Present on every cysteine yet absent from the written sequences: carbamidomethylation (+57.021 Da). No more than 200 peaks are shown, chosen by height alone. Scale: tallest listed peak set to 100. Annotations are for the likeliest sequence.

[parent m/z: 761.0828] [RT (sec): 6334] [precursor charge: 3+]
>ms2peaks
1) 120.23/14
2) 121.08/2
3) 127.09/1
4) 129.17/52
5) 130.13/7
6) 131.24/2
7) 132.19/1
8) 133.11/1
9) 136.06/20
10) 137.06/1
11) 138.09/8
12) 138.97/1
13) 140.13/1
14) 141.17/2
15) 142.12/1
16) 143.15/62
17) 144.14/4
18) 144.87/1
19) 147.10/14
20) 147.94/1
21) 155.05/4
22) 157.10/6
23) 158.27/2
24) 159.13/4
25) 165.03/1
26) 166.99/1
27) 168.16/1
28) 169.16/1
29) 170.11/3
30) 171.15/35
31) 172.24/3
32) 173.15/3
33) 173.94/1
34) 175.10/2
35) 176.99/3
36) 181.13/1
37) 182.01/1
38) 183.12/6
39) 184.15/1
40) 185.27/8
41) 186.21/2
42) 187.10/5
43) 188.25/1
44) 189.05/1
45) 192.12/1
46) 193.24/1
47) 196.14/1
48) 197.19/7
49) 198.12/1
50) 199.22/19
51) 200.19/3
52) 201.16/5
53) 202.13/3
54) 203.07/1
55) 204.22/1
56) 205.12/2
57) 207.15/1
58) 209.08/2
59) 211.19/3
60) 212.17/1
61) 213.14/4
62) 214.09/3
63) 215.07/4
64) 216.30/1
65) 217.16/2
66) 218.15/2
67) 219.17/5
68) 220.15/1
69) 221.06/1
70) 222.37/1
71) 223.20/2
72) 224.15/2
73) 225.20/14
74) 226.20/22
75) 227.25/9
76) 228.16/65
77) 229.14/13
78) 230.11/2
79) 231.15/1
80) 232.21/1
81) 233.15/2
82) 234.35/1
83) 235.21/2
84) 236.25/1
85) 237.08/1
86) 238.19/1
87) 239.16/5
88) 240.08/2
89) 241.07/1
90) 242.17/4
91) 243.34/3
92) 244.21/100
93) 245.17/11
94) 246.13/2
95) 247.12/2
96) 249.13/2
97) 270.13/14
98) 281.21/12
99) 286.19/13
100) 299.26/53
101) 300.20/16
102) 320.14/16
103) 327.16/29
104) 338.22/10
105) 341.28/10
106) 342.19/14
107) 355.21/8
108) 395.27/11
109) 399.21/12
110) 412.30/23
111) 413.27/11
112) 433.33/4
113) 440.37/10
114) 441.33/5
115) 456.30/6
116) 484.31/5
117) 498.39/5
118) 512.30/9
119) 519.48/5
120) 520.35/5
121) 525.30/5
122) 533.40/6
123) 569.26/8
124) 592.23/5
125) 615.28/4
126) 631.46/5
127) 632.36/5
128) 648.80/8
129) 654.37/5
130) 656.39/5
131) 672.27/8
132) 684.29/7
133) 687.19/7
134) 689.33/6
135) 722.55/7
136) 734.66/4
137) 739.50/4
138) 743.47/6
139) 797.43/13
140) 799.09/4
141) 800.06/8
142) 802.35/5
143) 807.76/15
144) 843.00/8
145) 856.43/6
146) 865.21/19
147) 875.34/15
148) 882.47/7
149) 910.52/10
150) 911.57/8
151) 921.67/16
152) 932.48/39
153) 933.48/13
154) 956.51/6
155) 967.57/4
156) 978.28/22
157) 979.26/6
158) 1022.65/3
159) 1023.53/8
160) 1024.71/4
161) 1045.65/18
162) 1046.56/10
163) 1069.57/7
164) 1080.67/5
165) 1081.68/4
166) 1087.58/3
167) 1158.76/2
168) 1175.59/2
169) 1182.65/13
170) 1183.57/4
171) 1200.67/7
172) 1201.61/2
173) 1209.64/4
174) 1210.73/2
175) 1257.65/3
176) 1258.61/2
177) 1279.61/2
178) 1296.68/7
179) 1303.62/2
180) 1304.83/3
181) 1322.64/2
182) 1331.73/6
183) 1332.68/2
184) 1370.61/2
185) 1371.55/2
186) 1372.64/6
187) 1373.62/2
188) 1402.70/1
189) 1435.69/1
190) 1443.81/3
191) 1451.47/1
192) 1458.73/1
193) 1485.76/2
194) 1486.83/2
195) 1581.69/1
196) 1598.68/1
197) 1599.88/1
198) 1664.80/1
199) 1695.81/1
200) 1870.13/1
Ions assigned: 244.21: y2, 228.16: b3, 143.15: a2, 299.26: a4, 129.17: y1-H2O, 932.48: y9, 171.15: b2, 327.16: b4, 412.30: a5, 978.28: y18++, 226.20: y2-H2O, 136.06: immonium Y, 865.21: y16++, 1045.65: y10, 921.67: y17++, 875.34: y8, 807.76: y15++, 120.23: immonium F, 147.10: y1, 933.48: y9 M+1, 1182.65: y11, 395.27: y11+++, 440.37: b5, 1046.56: y10 M+1, 648.80: y12++, 1296.68: y12, 1331.73: b13-H2O, 967.57: b10-H2O, 739.50: b8, 1183.57: y11 M+1, 1443.81: y13, 1486.83: b15-NH3, 1332.68: b13-H2O M+1
Best hit: GLGVLIDAVFNHLGPSGNYLPK
Est. probability: 99%
PTMs: none; Calculated mass: 2280.2267 Da; Share of listed intensity explained: 52%; Bond coverage: 15 of 21; From protein: Malto-oligosyltrehalose trehalohydrolase (treZ, I7G8P5); Protein positions: 174-195; Measured neutral mass: 2280.227 Da; Stretches of unproven order: G1-L2, P15-L20

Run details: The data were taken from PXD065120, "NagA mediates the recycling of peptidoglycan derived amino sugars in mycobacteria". The sample material stems from Mycolicibacterium smegmatis. Sample conditions: material: whole cells; medium: Middlebrook 7H9; time: mid-exponential phase (OD600 0.8); genotype: wild type. Proteolytic enzyme: trypsin. MS used: Orbitrap Fusion. Fragment tolerance: 0.5 m/z.